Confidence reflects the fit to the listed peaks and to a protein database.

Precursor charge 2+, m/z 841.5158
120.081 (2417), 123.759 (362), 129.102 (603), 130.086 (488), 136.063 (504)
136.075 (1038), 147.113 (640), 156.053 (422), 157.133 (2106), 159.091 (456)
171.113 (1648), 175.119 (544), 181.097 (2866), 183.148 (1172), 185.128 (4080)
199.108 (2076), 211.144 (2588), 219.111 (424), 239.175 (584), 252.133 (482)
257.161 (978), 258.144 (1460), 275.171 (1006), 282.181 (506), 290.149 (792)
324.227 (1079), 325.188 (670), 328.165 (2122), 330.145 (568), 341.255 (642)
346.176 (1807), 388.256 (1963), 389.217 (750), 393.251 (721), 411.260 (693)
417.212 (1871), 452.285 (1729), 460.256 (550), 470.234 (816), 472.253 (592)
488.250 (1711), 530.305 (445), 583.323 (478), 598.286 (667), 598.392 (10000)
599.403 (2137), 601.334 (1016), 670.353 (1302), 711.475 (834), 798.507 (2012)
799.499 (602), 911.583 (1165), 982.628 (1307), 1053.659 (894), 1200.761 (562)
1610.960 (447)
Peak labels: 120.08 is immonium F, 129.10 is y1-H2O, 130.09 is y1-NH3, 147.11 is y1, 157.13 is a2, 171.11 is int(AV), 181.10 is int(PT-H2O), 183.15 is int(IP-CO), 185.13 is b2, 199.11 is int(PT), 211.14 is int(IP), 219.11 is int(FA), 257.16 is y2-H2O, 258.14 is y2-NH3, 275.17 is y2, 290.15 is int(FAA), 324.23 is int(IPL), 328.17 is int(PTF-H2O), 346.18 is int(PTF), 388.26 is y3, 411.26 is int(LSIP), 417.21 is int(PTFA), 452.29 is int(PLLQ), 488.25 is int(PTFAA), 598.39 is y5, 601.33 is int(PTFAAL), 711.48 is y6, 798.51 is y7, 911.58 is y8, 982.63 is y9, 1053.66 is y10
Matches:
1) LAVPTFAALSIPLLQK	99%
Mass error: -0.5 ppm; Matched intensity: 77%; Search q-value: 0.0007; Species: Planoprotostelium fungivorum; Precursor neutral mass: 1681.017 Da; Order not shown by the fragments: L1-A2, V3-F6, P12-L13

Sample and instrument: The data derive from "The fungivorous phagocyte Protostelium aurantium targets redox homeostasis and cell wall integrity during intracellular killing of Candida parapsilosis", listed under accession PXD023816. The study covers Lodderomyces parapsilosis and Planoprotostelium fungivorum. Sample conditions: material: amoeba trophozoite cytoplasmic granules; medium: 2 mM phosphate buffer with Candida parapsilosis as food; extract: 2% acetic acid extract of membrane pellet, 10 kDa concentrated. Proteins were digested with trypsin. Tandem mass spectra were obtained on Q Exactive HF.